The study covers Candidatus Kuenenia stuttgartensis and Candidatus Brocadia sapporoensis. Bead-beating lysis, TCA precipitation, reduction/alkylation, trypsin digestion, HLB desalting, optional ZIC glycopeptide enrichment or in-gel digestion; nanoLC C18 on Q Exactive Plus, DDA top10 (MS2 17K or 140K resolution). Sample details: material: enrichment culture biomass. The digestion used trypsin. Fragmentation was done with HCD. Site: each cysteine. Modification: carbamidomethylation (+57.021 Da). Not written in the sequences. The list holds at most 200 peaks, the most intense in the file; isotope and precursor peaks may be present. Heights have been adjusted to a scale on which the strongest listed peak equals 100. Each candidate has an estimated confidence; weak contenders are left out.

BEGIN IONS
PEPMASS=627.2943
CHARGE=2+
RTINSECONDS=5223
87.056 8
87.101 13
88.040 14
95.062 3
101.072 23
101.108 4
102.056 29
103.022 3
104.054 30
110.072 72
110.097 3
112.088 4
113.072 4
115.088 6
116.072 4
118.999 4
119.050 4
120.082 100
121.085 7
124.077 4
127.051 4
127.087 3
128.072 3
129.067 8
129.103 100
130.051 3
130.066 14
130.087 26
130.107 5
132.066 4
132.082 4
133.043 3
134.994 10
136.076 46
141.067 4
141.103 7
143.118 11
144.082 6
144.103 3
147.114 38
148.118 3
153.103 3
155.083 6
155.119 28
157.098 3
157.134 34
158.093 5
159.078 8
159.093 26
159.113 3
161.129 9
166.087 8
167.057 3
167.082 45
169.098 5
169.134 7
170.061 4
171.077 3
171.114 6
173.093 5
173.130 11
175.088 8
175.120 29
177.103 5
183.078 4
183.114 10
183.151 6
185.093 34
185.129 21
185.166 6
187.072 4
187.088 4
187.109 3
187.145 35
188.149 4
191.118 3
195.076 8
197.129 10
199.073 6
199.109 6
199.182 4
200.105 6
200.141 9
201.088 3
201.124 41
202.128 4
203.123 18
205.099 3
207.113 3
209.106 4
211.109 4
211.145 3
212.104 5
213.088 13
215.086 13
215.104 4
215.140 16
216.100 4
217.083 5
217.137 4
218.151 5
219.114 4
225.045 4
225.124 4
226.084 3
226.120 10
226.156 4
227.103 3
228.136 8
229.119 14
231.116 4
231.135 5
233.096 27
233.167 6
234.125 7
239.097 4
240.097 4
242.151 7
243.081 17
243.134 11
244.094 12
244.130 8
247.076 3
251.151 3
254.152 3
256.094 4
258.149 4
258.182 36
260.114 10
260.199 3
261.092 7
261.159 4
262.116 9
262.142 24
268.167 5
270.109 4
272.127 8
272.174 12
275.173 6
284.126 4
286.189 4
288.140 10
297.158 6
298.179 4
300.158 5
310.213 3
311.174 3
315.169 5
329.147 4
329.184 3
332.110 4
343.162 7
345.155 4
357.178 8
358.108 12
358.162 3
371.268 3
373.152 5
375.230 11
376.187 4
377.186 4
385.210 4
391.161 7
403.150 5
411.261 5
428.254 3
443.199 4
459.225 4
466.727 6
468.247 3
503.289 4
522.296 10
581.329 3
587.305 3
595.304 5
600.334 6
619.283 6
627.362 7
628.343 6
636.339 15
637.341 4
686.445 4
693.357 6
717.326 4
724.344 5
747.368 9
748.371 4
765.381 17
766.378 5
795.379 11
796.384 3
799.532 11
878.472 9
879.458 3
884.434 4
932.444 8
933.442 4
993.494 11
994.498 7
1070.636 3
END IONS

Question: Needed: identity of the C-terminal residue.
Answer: Lysine, symbol K.

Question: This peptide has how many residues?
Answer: Its length is 10 residues.

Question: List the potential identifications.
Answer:
#1 EMDLENFLDK | 0.99

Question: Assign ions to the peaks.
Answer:
129.103 → y1-H2O
120.082 → immonium F
147.114 → y1
104.054 → immonium M
102.056 → a1
233.096 → a2
130.087 → y1-NH3
262.142 → y2
243.081 → b2-H2O
765.381 → y6
636.339 → y5
88.040 → immonium D
358.108 → b3-H2O
375.230 → y3
993.494 → y8
522.296 → y4
878.472 → y7
747.368 → y6-H2O
244.130 → y2-H2O
357.178 → internal LEN
87.056 → immonium N
391.161 → internal ENF
261.092 → b2
994.498 → y8 M+1
121.085 → immonium F M+1
766.378 → y6 M+1
373.152 → internal ENF-H2O
748.371 → y6-H2O M+1
637.341 → y5 M+1
376.187 → internal FLD
101.108 → immonium K
358.162 → internal DLE
148.118 → y1 M+1

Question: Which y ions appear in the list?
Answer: y1, y2, y3, y4, y5, y6, y7 and y8.

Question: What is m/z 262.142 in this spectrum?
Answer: m/z 262.142 is assigned as y2, that is, the last 2 residues (DK), charge 1+.